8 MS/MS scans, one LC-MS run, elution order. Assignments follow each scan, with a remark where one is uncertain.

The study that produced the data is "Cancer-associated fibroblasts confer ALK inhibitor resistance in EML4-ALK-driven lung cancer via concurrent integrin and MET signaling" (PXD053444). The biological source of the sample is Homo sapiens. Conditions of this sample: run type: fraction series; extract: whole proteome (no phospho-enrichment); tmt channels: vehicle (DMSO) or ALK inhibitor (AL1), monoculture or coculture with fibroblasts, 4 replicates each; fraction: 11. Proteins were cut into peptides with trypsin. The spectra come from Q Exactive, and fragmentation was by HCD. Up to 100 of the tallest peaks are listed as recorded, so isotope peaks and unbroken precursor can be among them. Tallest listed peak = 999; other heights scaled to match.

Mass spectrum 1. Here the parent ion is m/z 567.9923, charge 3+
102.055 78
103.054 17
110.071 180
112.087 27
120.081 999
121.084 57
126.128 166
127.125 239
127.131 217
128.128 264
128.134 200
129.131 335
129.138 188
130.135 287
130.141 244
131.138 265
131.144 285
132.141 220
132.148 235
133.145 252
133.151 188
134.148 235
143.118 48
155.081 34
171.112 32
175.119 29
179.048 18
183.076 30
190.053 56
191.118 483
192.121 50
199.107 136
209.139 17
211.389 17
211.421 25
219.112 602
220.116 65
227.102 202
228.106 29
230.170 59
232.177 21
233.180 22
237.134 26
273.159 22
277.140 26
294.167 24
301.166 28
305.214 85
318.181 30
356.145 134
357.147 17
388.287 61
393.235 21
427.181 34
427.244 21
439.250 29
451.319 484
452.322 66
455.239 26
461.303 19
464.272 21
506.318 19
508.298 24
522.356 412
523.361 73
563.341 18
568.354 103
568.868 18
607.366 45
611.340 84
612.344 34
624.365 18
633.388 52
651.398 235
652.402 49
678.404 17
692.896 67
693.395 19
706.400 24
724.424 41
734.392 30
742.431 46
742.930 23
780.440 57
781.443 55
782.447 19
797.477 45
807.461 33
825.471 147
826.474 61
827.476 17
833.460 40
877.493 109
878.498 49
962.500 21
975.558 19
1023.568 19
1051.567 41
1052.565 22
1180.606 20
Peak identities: 451.319 y1 +K[+304.2071], 522.356 y2 +A, 651.398 y3 +E, 780.440 y4 +E, 877.493 y5 +P, 439.250 y5^2, 624.365 y8^2 +RIT, 692.896 y9^2 +H, 742.431 y10^2 +V, 219.112 b2 +FA, 318.181 b3 +V, 455.239 b4 +H, 611.340 b5 +R, 724.424 b6 +I, 825.471 b7 +T, 1051.567 b9 +PE, 1180.606 b10 +E, 633.388 y3-H2O, 807.461 b7-H2O, 191.118 a2, 427.244 a4, 797.477 a7, 1023.568 a9, 143.118 internal AV-CO, 171.112 internal AV, 199.107 internal TP, 209.139 internal VH-CO, 227.102 internal PE, 237.134 internal VH, 294.167 internal HR, 356.145 internal PEE, 393.235 internal VHR, 427.181 internal PEEA, 464.272 internal AVHR, 506.318 internal VHRI, 508.298 internal HRIT, 102.055 immonium E, 110.071 immonium H, 112.087 immonium R-NH3, 120.081 immonium F, 305.214 tag ion, 126.128 reporter ion, 127.125 reporter ion, 127.131 reporter ion, 128.128 reporter ion, 128.134 reporter ion, 129.131 reporter ion, 129.138 reporter ion, 130.135 reporter ion, 130.141 reporter ion, 131.138 reporter ion, 131.144 reporter ion, 132.141 reporter ion, 132.148 reporter ion, 133.145 reporter ion, 133.151 reporter ion, 134.148 reporter ion, 121.084 immonium F+i, 192.121 a2+i, 220.116 b2+i, 228.106 internal PE+i, 357.147 internal PEE+i, 452.322 y1+i, 523.361 y2+i, 612.344 b5+i, 652.402 y3+i, 693.395 y9^2+i, 742.930 y10^2+i, 781.443 y4+i, 782.447 y4+2i, 826.474 b7+i, 827.476 b7+2i, 878.498 y5+i, 1052.565 b9+i
Rank 1: FAVHRITPEEAK[+304.2071] - 0.99
Precursor error: +1.0 ppm
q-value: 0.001
Observed mass: 1700.955 Da

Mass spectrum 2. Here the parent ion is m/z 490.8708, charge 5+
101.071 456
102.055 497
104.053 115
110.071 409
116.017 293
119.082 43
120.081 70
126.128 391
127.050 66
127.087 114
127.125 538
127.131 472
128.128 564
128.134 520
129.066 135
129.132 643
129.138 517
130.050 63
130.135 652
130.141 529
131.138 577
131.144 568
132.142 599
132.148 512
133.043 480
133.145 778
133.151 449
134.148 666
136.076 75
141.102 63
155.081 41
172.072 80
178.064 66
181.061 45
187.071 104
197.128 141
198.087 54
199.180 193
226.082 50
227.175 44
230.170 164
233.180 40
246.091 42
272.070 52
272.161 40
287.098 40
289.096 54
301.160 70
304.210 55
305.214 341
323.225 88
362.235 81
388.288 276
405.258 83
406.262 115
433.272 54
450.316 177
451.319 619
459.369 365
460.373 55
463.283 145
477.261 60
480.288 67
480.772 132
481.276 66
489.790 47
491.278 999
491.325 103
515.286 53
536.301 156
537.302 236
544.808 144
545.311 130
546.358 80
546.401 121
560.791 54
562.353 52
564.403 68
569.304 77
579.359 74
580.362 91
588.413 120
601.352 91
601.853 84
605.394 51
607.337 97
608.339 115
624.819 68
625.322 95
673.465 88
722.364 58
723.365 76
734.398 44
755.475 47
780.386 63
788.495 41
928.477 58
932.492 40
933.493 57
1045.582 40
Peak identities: 451.319 y1 +K[+304.2071], 304.210 y2^2 +R, 480.288 y5^2 +THN, 544.808 y6^2 +E, 601.352 y7^2 +L, 362.235 b1 +[+304.2071]-G, 477.261 b2 +D, 480.772 b6^2, 560.791 b7^2 +C[+57.0215], 624.819 b8^2 +Q, 536.301 y6-NH3^2, 101.071 immonium Q, 102.055 immonium E, 110.071 immonium H, 133.043 immonium C(cam), 305.214 tag ion, 126.128 reporter ion, 127.125 reporter ion, 127.131 reporter ion, 128.128 reporter ion, 128.134 reporter ion, 129.132 reporter ion, 129.138 reporter ion, 130.135 reporter ion, 130.141 reporter ion, 131.138 reporter ion, 131.144 reporter ion, 132.142 reporter ion, 132.148 reporter ion, 133.145 reporter ion, 133.151 reporter ion, 134.148 reporter ion, 481.276 b6^2+i, 545.311 y6^2+i, 601.853 y7^2+i, 625.322 b8^2+i
Rank 1: [+304.2071]-GDRVVEC[+57.0215]QLETHNRK[+304.2071] via the M+1 peak - 0.99
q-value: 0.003
Observed mass: 2449.318 Da (M+1 peak)

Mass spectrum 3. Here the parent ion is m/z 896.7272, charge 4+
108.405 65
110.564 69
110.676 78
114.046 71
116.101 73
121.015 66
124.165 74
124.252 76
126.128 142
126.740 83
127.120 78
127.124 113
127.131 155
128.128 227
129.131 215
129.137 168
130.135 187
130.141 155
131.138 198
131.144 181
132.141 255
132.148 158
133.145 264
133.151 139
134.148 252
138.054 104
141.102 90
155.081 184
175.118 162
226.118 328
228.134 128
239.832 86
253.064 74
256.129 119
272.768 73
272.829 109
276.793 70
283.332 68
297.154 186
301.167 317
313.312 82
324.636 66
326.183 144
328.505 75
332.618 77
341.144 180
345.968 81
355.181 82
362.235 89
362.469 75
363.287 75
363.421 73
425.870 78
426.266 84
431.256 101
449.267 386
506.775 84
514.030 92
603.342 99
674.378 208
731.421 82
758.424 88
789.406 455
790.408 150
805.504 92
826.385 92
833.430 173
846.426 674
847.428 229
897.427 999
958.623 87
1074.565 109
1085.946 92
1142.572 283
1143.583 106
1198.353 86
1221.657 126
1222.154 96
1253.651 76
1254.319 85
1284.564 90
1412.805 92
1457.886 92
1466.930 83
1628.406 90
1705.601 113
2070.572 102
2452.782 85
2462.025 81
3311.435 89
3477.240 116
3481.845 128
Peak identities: 175.118 y1 +R, 362.235 b1 +[+304.2071]-G, 449.267 b2 +S, 603.342 b4 +PG, 674.378 b5 +A, 789.406 b6 +D, 846.426 b7 +G, 1142.572 b11, 431.256 b2-H2O, 226.118 internal PGA, 256.129 internal PGT, 297.154 internal PAGA, 341.144 internal PGAD, 126.128 reporter ion, 127.120 reporter ion, 127.124 reporter ion, 127.131 reporter ion, 128.128 reporter ion, 129.131 reporter ion, 129.137 reporter ion, 130.135 reporter ion, 130.141 reporter ion, 131.138 reporter ion, 131.144 reporter ion, 132.141 reporter ion, 132.148 reporter ion, 133.145 reporter ion, 133.151 reporter ion, 134.148 reporter ion, 790.408 b6+i, 847.428 b7+i, 1143.583 b11+i
Rank 1: [+304.2071]-GSPGADGPAGAPGTPGPQGIAGQRGVVGLPGQRGER via the M+1 peak - 0.60 or anything else - 0.40
Observed mass: 3582.880 Da (M+1 peak)

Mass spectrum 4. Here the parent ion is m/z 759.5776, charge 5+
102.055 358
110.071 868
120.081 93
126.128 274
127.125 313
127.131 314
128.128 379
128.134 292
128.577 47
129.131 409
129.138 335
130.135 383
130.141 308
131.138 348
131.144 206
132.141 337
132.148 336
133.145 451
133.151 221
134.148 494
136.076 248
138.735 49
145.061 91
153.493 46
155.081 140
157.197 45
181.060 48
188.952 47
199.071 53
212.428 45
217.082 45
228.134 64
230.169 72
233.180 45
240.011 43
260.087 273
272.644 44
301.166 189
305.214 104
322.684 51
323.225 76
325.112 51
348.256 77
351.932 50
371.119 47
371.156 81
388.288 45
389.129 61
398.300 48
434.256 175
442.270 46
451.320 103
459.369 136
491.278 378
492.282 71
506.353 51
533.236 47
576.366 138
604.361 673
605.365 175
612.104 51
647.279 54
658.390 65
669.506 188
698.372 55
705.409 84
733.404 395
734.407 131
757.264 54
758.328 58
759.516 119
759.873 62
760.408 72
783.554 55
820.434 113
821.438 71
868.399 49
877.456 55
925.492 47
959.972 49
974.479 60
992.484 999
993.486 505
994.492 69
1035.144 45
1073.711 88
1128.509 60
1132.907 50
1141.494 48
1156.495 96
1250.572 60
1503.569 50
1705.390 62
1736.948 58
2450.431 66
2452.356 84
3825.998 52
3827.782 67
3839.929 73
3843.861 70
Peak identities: 451.320 y1 +K[+304.2071], 698.372 y10^2, 434.256 b1 +[+304.2071]-E, 491.278 b2 +G, 604.361 b3 +I, 733.404 b4 +E, 820.434 b5 +S, 877.456 b6 +G, 992.484 b7 +D, 974.479 b7-H2O, 576.366 a3, 705.409 a4, 145.061 internal SG, 155.081 internal PG, 199.071 internal ES-H2O, 217.082 internal ES, 260.087 internal SGD, 371.156 internal DPGT, 389.129 internal ESGD, 102.055 immonium E, 110.071 immonium H, 120.081 immonium F, 136.076 immonium Y, 305.214 tag ion, 126.128 reporter ion, 127.125 reporter ion, 127.131 reporter ion, 128.128 reporter ion, 128.134 reporter ion, 129.131 reporter ion, 129.138 reporter ion, 130.135 reporter ion, 130.141 reporter ion, 131.138 reporter ion, 131.144 reporter ion, 132.141 reporter ion, 132.148 reporter ion, 133.145 reporter ion, 133.151 reporter ion, 134.148 reporter ion, 492.282 b2+i, 605.365 b3+i, 734.407 b4+i, 821.438 b5+i, 993.486 b7+i, 994.492 b7+2i
Rank 1: [+304.2071]-EGIESGDPGTDDGRFYFHLGDAM[+15.9949]QRVGNK[+304.2071] via the M+1 peak - 0.65 or [+304.2071]-EGIESGDP[+15.9949]GTDDGRFYFHLGDAMQRVGNK[+304.2071] via the M+1 peak - 0.20
Observed mass: 3792.852 Da (M+1 peak)

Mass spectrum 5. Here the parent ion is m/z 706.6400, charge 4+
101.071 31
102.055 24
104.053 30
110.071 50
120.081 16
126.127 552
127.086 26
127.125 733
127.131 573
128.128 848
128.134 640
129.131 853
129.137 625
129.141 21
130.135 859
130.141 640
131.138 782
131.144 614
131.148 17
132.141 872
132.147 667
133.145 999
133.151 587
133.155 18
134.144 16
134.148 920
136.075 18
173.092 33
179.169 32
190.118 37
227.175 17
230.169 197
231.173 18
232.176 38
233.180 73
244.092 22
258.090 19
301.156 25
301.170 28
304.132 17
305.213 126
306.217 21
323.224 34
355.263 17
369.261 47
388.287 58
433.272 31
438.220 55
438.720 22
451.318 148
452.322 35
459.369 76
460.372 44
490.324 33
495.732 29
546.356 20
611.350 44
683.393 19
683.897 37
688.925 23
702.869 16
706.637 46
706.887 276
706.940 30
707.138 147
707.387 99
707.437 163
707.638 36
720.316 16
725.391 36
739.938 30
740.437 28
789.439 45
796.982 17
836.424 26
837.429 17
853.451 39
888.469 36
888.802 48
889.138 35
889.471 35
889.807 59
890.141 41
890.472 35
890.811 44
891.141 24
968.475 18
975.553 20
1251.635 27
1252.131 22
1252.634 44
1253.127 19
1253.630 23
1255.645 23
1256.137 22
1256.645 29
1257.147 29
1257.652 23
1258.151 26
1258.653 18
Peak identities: 451.318 y1 +K[+304.2071], 611.350 y2 +C[+57.0215], 725.391 y3 +N, 853.451 y4 +Q, 495.732 y5^2 +D[+21.9819], 369.261 b1^2 +[+304.2071]-K[+304.2071], 490.324 b3^2 +LE, 683.393 b6^2 +EEQ, 739.938 b7^2 +I, 707.387 y3-H2O, 836.424 y4-NH3, 706.637 prec^4, 101.071 immonium Q, 102.055 immonium E, 305.213 tag ion, 126.127 reporter ion, 127.125 reporter ion, 127.131 reporter ion, 128.128 reporter ion, 128.134 reporter ion, 129.131 reporter ion, 129.137 reporter ion, 129.141 reporter ion, 130.135 reporter ion, 130.141 reporter ion, 131.138 reporter ion, 131.144 reporter ion, 131.148 reporter ion, 132.141 reporter ion, 132.147 reporter ion, 133.145 reporter ion, 133.151 reporter ion, 133.155 reporter ion, 134.144 reporter ion, 134.148 reporter ion, 306.217 tag ion+i, 452.322 y1+i, 740.437 b7^2+i, 837.429 y4-NH3+i
Rank 1: [+304.2071]-K[+304.2071]LEEEQIILEDQNC[+57.0215]K[+304.2071] plus a sodium ion in place of a proton (+21.982 Da), site not determined - 0.90
Observed mass: 2822.531 Da

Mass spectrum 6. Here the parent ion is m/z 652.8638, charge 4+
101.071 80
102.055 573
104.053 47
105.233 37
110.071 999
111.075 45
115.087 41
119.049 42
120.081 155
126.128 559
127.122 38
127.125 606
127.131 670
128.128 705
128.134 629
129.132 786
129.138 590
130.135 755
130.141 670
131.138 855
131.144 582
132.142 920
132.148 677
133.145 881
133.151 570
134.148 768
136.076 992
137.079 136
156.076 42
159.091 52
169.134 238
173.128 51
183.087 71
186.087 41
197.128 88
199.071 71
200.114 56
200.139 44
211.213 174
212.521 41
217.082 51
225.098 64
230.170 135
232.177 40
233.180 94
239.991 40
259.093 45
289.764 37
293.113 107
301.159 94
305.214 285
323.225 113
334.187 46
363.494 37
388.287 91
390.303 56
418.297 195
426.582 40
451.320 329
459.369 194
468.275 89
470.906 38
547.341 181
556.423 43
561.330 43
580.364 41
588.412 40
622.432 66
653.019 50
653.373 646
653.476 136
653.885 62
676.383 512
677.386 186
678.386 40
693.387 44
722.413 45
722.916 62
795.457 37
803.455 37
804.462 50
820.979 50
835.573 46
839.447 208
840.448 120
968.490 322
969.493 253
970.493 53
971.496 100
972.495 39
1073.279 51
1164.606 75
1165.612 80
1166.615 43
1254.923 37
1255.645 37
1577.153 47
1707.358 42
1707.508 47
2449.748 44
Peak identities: 451.320 y1 +K[+304.2071], 722.413 y9^2, 418.297 b1 +[+304.2071]-I, 547.341 b2 +E, 676.383 b3 +E, 839.447 b4 +Y, 968.490 b5 +E, 1164.606 b7 +PV, 390.303 a1, 169.134 internal PV-CO, 197.128 internal PV, 225.098 internal HS, 259.093 internal EE, 293.113 internal EY, 334.187 internal PVH, 101.071 immonium Q, 102.055 immonium E, 110.071 immonium H, 136.076 immonium Y, 305.214 tag ion, 126.128 reporter ion, 127.122 reporter ion, 127.125 reporter ion, 127.131 reporter ion, 128.128 reporter ion, 128.134 reporter ion, 129.132 reporter ion, 129.138 reporter ion, 130.135 reporter ion, 130.141 reporter ion, 131.138 reporter ion, 131.144 reporter ion, 132.142 reporter ion, 132.148 reporter ion, 133.145 reporter ion, 133.151 reporter ion, 134.148 reporter ion, 111.075 immonium H+i, 137.079 immonium Y+i, 677.386 b3+i, 678.386 b3+2i, 722.916 y9^2+i, 840.448 b4+i, 969.493 b5+i, 970.493 b5+2i, 1165.612 b7+i, 1166.615 b7+2i
Rank 1: [+304.2071]-IEEYEPVHSLEELQRK[+304.2071] via the M+1 peak - 0.80 or anything else - 0.20
Observed mass: 2607.426 Da (M+1 peak)

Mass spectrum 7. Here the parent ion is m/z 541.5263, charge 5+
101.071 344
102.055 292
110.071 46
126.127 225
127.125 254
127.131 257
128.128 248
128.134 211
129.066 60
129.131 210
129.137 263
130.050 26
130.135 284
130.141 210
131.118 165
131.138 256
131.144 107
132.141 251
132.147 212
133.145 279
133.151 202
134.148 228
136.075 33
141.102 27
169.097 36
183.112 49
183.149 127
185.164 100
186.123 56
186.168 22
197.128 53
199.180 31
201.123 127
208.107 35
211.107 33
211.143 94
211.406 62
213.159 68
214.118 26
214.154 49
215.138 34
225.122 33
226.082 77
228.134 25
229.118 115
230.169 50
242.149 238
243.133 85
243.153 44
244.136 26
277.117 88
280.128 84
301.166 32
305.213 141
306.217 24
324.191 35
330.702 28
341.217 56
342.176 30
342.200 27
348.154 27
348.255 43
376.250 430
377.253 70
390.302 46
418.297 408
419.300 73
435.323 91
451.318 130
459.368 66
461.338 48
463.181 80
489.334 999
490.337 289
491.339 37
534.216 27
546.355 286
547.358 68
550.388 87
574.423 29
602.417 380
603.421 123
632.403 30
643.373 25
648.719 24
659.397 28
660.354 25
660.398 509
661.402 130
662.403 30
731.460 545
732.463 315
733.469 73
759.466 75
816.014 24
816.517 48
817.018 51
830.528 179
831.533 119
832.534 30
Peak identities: 451.318 y1 +K[+304.2071], 550.388 y2 +V, 648.719 y13^3, 418.297 b1 +[+304.2071]-L, 546.355 b2 +Q, 660.398 b3 +N, 759.466 b4 +V, 643.373 b3-NH3, 390.302 a1, 632.403 a3, 341.217 internal VQI, 342.176 internal QNV, 101.071 immonium Q, 110.071 immonium H, 136.075 immonium Y, 305.213 tag ion, 126.127 reporter ion, 127.125 reporter ion, 127.131 reporter ion, 128.128 reporter ion, 128.134 reporter ion, 129.131 reporter ion, 129.137 reporter ion, 130.135 reporter ion, 130.141 reporter ion, 131.138 reporter ion, 131.144 reporter ion, 132.141 reporter ion, 132.147 reporter ion, 133.145 reporter ion, 133.151 reporter ion, 134.148 reporter ion, 306.217 tag ion+i, 419.300 b1+i, 547.358 b2+i, 661.402 b3+i, 662.403 b3+2i
Rank 1: [+304.2071]-LQNVQIALDYLRHRQVK[+304.2071] via the M+1 peak - 0.85 or anything else - 0.15
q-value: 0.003
Observed mass: 2702.595 Da (M+1 peak)

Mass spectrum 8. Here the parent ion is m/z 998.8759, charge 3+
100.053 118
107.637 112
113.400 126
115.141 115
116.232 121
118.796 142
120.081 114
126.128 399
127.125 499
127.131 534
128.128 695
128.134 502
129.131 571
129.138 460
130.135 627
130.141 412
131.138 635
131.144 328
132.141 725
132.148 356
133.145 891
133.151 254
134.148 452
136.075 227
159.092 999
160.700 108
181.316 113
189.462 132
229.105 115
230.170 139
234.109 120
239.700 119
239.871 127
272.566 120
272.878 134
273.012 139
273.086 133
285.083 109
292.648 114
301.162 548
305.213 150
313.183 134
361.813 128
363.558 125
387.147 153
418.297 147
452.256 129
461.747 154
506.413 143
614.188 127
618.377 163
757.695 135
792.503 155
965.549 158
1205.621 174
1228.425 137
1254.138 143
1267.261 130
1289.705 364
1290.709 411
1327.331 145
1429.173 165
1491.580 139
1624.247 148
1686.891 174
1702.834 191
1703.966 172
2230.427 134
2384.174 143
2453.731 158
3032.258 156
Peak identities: 792.503 y4, 1289.705 y9, 418.297 b1 +[+304.2071]-L, 618.377 b3 +AE, 1205.621 b8, 1686.891 b12-H2O, 159.092 immonium W, 305.213 tag ion, 126.128 reporter ion, 127.125 reporter ion, 127.131 reporter ion, 128.128 reporter ion, 128.134 reporter ion, 129.131 reporter ion, 129.138 reporter ion, 130.135 reporter ion, 130.141 reporter ion, 131.138 reporter ion, 131.144 reporter ion, 132.141 reporter ion, 132.148 reporter ion, 133.145 reporter ion, 133.151 reporter ion, 134.148 reporter ion, 1290.709 y9+i
Rank 1: [+304.2071]-LAEVTEEEWLSIPEVGDARNK[+304.2071] via the M+1 peak - 0.80 or anything else - 0.20
Observed mass: 2993.606 Da (M+1 peak)